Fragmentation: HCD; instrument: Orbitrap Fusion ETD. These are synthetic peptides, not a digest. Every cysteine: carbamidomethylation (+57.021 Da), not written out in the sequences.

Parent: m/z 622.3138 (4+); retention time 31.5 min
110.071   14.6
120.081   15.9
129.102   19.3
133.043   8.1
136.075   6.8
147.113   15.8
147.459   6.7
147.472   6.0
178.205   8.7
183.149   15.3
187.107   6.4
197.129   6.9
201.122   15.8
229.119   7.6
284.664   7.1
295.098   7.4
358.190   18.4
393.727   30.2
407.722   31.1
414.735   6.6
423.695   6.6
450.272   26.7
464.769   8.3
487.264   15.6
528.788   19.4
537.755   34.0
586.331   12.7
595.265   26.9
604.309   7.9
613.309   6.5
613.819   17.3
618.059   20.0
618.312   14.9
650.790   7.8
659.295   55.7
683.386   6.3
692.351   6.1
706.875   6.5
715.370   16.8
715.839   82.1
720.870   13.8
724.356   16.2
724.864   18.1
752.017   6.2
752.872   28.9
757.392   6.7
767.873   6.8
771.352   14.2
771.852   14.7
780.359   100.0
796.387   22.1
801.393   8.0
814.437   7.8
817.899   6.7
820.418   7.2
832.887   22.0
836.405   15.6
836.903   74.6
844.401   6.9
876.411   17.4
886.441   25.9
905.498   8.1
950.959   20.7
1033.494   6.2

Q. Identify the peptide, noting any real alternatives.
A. RDSKVEVIELQDVECEERPR
How sure: very strong, 99%

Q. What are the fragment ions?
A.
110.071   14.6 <n/a>
120.081   15.9 <n/a>
129.102   19.3 <n/a>
133.043   8.1 <Imm-C(cam)>
136.075   6.8 <n/a>
147.113   15.8 <n/a>
147.459   6.7 <n/a>
147.472   6.0 <n/a>
178.205   8.7 <n/a>
183.149   15.3 <n/a>
187.107   6.4 <n/a>
197.129   6.9 <n/a>
201.122   15.8 <internal VE-CO>
229.119   7.6 <internal VE>
284.664   7.1 <b5-H2O²⁺>
295.098   7.4 <n/a>
358.190   18.4 <b6²⁺>
393.727   30.2 <n/a>
407.722   31.1 <b7²⁺>
414.735   6.6 <n/a>
423.695   6.6 <y6²⁺>
450.272   26.7 <n/a>
464.769   8.3 <n/a>
487.264   15.6 <b4>
528.788   19.4 <b9²⁺>
537.755   34.0 <y8²⁺>
586.331   12.7 <b5>
595.265   26.9 <y9²⁺>
604.309   7.9 <n/a>
613.309   6.5 <n/a>
613.819   17.3 <n/a>
618.059   20.0 <precursor-NH3⁴⁺>
618.312   14.9 <precursor-NH3⁴⁺ 13C>
650.790   7.8 <y10-NH3²⁺>
659.295   55.7 <y10²⁺>
683.386   6.3 <n/a>
692.351   6.1 <n/a>
706.875   6.5 <b12²⁺>
715.370   16.8 <b6>
715.839   82.1 <y11²⁺>
720.870   13.8 <n/a>
724.356   16.2 <n/a>
724.864   18.1 <n/a>
752.017   6.2 <n/a>
752.872   28.9 <n/a>
757.392   6.7 <n/a>
767.873   6.8 <n/a>
771.352   14.2 <n/a>
771.852   14.7 <y12-NH3²⁺>
780.359   100.0 <y12²⁺>
796.387   22.1 <n/a>
801.393   8.0 <n/a>
814.437   7.8 <b7>
817.899   6.7 <n/a>
820.418   7.2 <n/a>
832.887   22.0 <n/a>
836.405   15.6 <n/a>
836.903   74.6 <y13²⁺>
844.401   6.9 <n/a>
876.411   17.4 <n/a>
886.441   25.9 <y14²⁺>
905.498   8.1 <n/a>
950.959   20.7 <y15²⁺>
1033.494   6.2 <n/a>

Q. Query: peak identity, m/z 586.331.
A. The ion observed at m/z 586.331 is b5. It represents the first 5 residues (RDSKV), charge 1+.

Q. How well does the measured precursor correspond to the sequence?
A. The expected m/z is 622.3131, making the error +1.2 ppm.

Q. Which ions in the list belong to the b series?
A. b4, b5, b6, b7, b9 and b12.